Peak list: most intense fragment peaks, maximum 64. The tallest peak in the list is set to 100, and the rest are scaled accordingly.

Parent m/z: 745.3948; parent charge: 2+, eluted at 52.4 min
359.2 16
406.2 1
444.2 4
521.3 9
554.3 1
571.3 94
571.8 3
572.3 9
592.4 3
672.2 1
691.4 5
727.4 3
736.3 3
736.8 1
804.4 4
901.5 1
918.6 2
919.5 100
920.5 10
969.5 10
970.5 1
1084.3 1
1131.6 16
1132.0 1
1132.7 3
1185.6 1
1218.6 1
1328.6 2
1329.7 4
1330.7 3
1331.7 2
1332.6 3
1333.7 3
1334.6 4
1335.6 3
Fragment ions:
m/z 359.2: y3
m/z 571.3: y5
m/z 969.5: y9
m/z 406.2: b1
m/z 521.3: b2
m/z 592.4: b3
m/z 691.4: b4
m/z 804.4: b5
m/z 919.5: b6
m/z 1131.6: b8
m/z 1218.6: b9
m/z 901.5: b6-H2O
m/z 736.3: p-H2O++
m/z 920.5: b6 isotope
m/z 970.5: y9 isotope
ID: [TMTpro]-TDAVLDPDSPR
Conf.: secure
Modifications: a TMTpro tag on the N-terminus | Precursor mass error: +0.4 ppm | Share of listed intensity explained: 84% | Bond coverage: 8 of 10 | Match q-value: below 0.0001 | Protein match: Phosphomannomutase (KY5_5049c, A0A291QEX6) | Precursor neutral mass: 1488.775 Da | Stretches of unproven order: P7-D8, P10-R11

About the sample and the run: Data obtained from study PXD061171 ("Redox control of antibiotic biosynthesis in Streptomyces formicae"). Sample origin: Streptomyces formicae. Peptides were generated by digestion with trypsin. Fragment spectra were generated by CID and measured on Orbitrap Eclipse. Fragments were measured at unit resolution, so match them within 0.5 m/z.